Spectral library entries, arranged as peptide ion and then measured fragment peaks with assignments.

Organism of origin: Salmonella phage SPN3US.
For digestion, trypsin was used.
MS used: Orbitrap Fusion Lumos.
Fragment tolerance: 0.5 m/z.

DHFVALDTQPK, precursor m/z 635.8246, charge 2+
110.16 26 [immonium H]
120.27 20 [immonium F]
129.13 41 [y1-H2O+]
130.15 19
147.26 35 [y1+]
169.08 16
175.15 27
186.27 15
199.21 18
209.15 14
216.17 41
217.23 22
218.21 14
227.24 17 [y2-NH3+]
243.23 16
244.20 23 [y2+]
245.15 14
253.10 29 [b2+]
261.15 15
262.17 30
286.21 20
297.16 29
300.21 15
314.18 24
315.21 38
329.21 14
357.22 39
358.18 14
368.22 15
375.22 26
376.24 18
391.19 18
391.89 14
396.27 14
400.22 25 [b3+]
409.24 34
443.41 18
459.30 17
470.19 16
473.32 14 [y4+]
476.27 16
487.25 14
504.32 15
516.33 16
522.27 20
548.34 14
571.32 14 [y5-NH3+]
579.20 19
586.40 18
590.33 28
600.27 14
603.38 43
607.37 16
617.39 52
618.35 23
626.47 56 [p-H2O++]
670.39 16
685.44 15
782.42 100
786.45 17
857.51 27
955.38 28
956.52 15
1054.45 14
Est. probability: 95%

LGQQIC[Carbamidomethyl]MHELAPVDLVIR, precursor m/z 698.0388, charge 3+
101.17 15
110.14 26 [immonium H]
120.18 27
129.14 19
136.15 18
147.13 14
169.15 24
171.16 22 [b2+]
175.21 24 [y1+]
186.11 15
187.11 26
215.18 14
233.25 68
245.23 15
261.15 50
299.24 25 [b3+]
312.24 20
314.22 17
316.29 14
385.25 20
393.33 15
406.48 51 [y7++]
427.24 21 [b4+]
429.27 14
455.33 16
484.30 14
500.38 36 [y4+]
501.34 14 [y4+ M+1]
549.42 20 [b9++]
558.29 14
567.29 23
568.41 38
582.43 13
598.32 21
599.37 17
615.46 36 [y5+]
631.63 28 [y11++]
635.51 15
670.45 14
671.37 15
680.45 16
714.47 21 [y6+]
762.44 20
777.18 47 [y13++]
811.55 100 [y7+]
812.54 46 [y7+ M+1]
833.41 18 [y14++]
834.05 30
875.51 31
882.59 43 [y8+]
883.57 17 [y8+ M+1]
888.81 25
889.60 33
897.81 33 [y15++]
901.90 15
910.40 13
972.63 14
989.94 18 [y17++]
990.57 69
995.70 28 [y9+]
996.63 18 [y9+ M+1]
1124.65 17 [y10+]
1125.72 15 [y10+ M+1]
1135.61 31
Est. probability: 99%

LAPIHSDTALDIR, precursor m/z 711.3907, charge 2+
110.05 28 [immonium H]
120.18 13
129.16 28
130.03 14
136.18 25
157.22 12 [a2+]
159.19 11
165.11 11
169.14 10
175.23 29 [y1+]
183.23 25
185.28 12 [b2+]
187.18 12
200.16 13
201.17 11
215.19 10
228.24 10
235.26 22
242.20 10
243.29 10
244.14 10
259.11 10
272.30 10
276.23 23
277.26 10
282.22 14 [b3+]
288.25 100 [y2+]
311.22 15
328.30 10
341.23 10
348.24 13
357.23 12
375.25 19
414.38 11
417.21 10
435.25 19
452.34 10
481.12 11
505.34 19
509.30 11
514.34 44 [b5-H2O+ or y9++]
515.15 14
532.50 13 [b5+]
575.91 17
598.44 15
610.38 12
619.48 42 [b6+ or y11++]
655.06 14 [y12++]
683.44 11
688.46 15 [y6+]
693.49 26
694.36 28
702.58 15 [p-H2O++]
732.45 10
740.34 10
803.46 14 [y7+]
861.54 15
887.57 17
888.54 32 [b9-H2O+]
890.49 40 [y8+]
950.51 14
1027.53 29 [y9+]
1047.53 27
1146.67 10
Est. probability: 99%

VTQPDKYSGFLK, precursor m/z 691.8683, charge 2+
101.10 21
102.16 11
110.15 15
120.15 15 [immonium F]
129.16 41 [y1-H2O+]
130.18 25
136.12 18 [immonium Y]
147.11 45 [y1+]
155.10 12
159.09 11
169.08 11
173.13 44 [a2+]
175.13 37
183.18 33 [b2-H2O+]
185.12 26
195.27 11
200.17 11
201.16 59 [b2+]
202.27 14
212.14 11
213.09 22
230.26 16
240.18 13
244.16 15
260.20 16 [y2+]
274.19 11
296.26 12
311.24 28 [b3-H2O+]
341.18 12
376.28 11
383.30 11
464.29 14 [y4+]
466.24 11
506.35 14
527.57 32 [y9++]
528.33 33
533.08 12
540.24 23
541.27 11
551.38 19 [y5+]
552.35 11
579.36 13
583.57 69
616.39 13
628.37 27
642.84 14
655.33 16
656.36 18
660.37 14
662.36 12
664.55 12
674.40 30
675.36 16
683.49 39
714.39 12 [y6+]
715.35 15
796.46 16
841.32 11
842.40 25 [y7+]
843.49 14 [y7+ M+1]
909.46 14
957.41 17 [y8+]
1054.52 69 [y9+]
1055.56 100
Est. probability: 99%